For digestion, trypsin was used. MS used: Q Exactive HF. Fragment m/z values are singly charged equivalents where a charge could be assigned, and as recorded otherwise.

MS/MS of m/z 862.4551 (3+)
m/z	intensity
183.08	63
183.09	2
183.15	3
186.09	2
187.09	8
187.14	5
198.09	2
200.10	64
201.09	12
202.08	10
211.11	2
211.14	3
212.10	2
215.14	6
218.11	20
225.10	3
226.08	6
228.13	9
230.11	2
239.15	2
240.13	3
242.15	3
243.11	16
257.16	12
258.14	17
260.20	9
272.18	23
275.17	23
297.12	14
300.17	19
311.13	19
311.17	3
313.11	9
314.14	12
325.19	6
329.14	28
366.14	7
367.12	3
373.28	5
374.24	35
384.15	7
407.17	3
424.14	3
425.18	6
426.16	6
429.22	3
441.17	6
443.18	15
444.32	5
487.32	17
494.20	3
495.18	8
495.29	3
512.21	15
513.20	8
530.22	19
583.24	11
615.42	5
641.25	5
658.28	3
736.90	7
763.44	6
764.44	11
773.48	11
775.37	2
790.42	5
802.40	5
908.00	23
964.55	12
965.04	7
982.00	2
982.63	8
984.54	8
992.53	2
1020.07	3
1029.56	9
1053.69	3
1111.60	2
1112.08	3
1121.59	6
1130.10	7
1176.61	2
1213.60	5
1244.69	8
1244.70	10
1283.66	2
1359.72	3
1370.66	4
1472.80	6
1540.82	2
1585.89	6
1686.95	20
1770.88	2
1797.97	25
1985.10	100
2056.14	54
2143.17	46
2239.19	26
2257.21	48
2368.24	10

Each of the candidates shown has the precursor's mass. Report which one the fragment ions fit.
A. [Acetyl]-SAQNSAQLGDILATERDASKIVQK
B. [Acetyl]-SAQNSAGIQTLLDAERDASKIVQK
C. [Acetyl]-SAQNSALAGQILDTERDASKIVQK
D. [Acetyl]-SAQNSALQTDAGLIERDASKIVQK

Candidate B, [Acetyl]-SAQNSAGIQTLLDAERDASKIVQK.

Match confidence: very strong, 99%
Identified fragments:
183.08: b2-H2O
187.14: internal TL-CO
200.10: internal AQ
201.09: b2
202.08: internal NS
212.10: internal QT-H2O
215.14: internal TL
228.13: internal VQ
230.11: internal QT
242.15: internal IQ
243.11: internal QN
257.16: y2-H2O
258.14: y2-NH3
275.17: y2
311.13: b3-H2O
314.14: internal AQN
329.14: b3
374.24: y3
425.18: b4-H2O
426.16: b4-NH3
443.18: b4
487.32: y4
512.21: b5-H2O
513.20: b5-NH3
530.22: b5
583.24: b6-H2O
615.42: y5
641.25: b7-NH3
658.28: b7
736.90: y13++
773.48: y7
908.00: y16++
964.55: y17++
984.54: y18-NH3++
1020.07: y19-NH3++
1244.70: y11
1359.72: y12
1472.80: y13
1585.89: y14
1686.95: y15
1797.97: y16-NH3
1985.10: y18
2056.14: y19
2143.17: y20
2239.19: y21-H2O
2257.21: y21
2368.24: y22-NH3